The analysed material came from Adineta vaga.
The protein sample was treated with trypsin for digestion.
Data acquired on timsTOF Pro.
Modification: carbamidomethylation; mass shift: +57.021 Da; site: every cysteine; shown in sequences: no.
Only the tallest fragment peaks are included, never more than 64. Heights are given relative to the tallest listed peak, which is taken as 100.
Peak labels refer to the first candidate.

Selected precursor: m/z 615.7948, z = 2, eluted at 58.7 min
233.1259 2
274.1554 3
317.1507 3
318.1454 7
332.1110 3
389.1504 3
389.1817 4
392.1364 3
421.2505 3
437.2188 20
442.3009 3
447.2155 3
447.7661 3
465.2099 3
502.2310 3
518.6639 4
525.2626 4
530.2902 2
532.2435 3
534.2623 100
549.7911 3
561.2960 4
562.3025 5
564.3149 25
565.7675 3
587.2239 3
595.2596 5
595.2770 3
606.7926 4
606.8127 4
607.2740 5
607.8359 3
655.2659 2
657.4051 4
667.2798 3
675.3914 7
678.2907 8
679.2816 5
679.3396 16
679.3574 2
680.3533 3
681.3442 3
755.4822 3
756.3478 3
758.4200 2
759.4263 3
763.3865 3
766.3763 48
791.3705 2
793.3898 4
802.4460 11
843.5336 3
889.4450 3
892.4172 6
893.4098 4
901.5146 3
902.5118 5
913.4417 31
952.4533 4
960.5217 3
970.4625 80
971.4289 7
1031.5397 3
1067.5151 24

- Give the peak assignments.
  - 233.1259: a2+
- 318.1454: b3+
- 332.1110: internal SDE
- 389.1817: internal PGFS
- 437.2188: a4+
- 465.2099: b4+
- 534.2623: y9++
- 564.3149: y4+
- 606.7926: p-H2O++
- 607.2740: p-NH3++
- 679.3396: y5+
- 766.3763: y6+
- 913.4417: y7+
- 952.4533: y8-H2O+
- 970.4625: y8+
- 1067.5151: y9+

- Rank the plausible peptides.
  YPGFSDEFIR (99%)